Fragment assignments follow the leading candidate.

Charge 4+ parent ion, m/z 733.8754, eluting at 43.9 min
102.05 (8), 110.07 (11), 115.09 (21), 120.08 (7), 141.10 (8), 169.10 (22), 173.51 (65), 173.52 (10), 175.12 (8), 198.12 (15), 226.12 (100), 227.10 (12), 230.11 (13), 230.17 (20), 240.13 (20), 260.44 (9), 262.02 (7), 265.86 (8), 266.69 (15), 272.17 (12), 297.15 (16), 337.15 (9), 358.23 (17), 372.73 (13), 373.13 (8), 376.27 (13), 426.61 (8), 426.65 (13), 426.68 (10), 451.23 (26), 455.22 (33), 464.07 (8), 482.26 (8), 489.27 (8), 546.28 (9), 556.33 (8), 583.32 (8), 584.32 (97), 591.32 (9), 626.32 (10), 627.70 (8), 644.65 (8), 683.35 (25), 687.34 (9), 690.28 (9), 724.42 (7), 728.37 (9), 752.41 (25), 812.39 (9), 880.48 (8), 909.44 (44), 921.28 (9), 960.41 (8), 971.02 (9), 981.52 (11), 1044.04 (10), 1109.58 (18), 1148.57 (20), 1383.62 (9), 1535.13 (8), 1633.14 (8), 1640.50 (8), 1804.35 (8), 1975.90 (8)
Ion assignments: 175.12 -> y1 | 272.17 -> y2 | 626.32 -> y5 | 683.35 -> y6 | 812.39 -> y7 | 909.44 -> y8 | 455.22 -> y8(2+) | 1148.57 -> y11 | 687.34 -> y13(2+) | 358.23 -> b2 | 584.32 -> b4 | 752.41 -> b6 | 880.48 -> b7 | 981.52 -> b8 | 1109.58 -> b9 | 556.33 -> a4 | 724.42 -> a6 | 240.13 -> int. PAA | 297.15 -> int. PAQ | 451.23 -> int. QPQP | 102.05 -> immonium E | 230.17 -> whole tag
Putative peptide: (+229.16)-GAPEPAQTQPQPQPQPAAPEGPEQPR [confident]
Mods: a TMT 6/10/11-plex tag on the N-terminus
Formula: C124[13C]4H199N36[15N]O42
Theoretical neutral mass: 2931.4678 Da
Precursor error: +1.6 ppm
Explained intensity: 44%
Bond coverage: 14 of 25
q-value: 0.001
Measured neutral mass: 2931.472 Da
Order taken from the database: G1-A2, P3-E4, P5-A6, P10-Q13, P14-Q15, P16-A18, P22-Q24

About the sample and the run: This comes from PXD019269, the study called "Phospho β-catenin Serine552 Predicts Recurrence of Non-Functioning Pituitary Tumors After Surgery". Organism: Homo sapiens. The sample: material: pituitary tumour tissue; clinical group: non-functioning pituitary tumour; extract: TiO2 phosphopeptide enrichment; tmt channels: non-invasive/non-recurrent (126), invasive (127, 129), recurrent (130); fraction: bRPLC fraction 3. Proteolysis: trypsin. The instrument in this experiment was LTQ Orbitrap; ions were fragmented by HCD.